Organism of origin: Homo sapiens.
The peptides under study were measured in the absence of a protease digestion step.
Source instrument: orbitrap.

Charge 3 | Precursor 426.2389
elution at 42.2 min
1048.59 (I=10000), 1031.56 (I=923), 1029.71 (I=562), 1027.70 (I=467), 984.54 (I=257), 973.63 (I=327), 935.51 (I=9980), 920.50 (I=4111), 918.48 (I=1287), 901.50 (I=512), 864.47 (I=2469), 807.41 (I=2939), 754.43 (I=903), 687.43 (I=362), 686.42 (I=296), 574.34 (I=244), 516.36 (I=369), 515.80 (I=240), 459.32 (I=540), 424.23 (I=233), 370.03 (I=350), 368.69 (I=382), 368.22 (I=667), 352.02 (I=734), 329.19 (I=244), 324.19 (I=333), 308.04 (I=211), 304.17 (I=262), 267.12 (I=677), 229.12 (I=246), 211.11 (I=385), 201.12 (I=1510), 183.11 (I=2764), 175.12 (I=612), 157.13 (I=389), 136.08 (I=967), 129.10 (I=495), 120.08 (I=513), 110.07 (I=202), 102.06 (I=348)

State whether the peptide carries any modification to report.
No, none.

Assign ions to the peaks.
102.06 a1; 120.08 immonium F; 129.10 y1-18; 201.12 a2; 211.11 b2-18; 229.12 b2; 324.19 b3-18; 368.22 y5^2; 459.32 y3; 515.80 y8-18^2; 574.34 y9^2; 864.47 y6; 918.48 y7-17; 935.51 y7; 1031.56 y8-17; 1048.59 y8

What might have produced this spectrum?
1) EVLAEFERRK 99%

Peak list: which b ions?
b2.

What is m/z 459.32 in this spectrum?
The ion y3 accounts for m/z 459.32: the last 3 residues (RRK), charge 1+.

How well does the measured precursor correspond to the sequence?
The calculated m/z comes out at 426.2385, for an error of +1.0 ppm.

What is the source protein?
U4/U6 small nuclear ribonucleoprotein Prp4 (PRPF4, O43172), residues 85 to 94.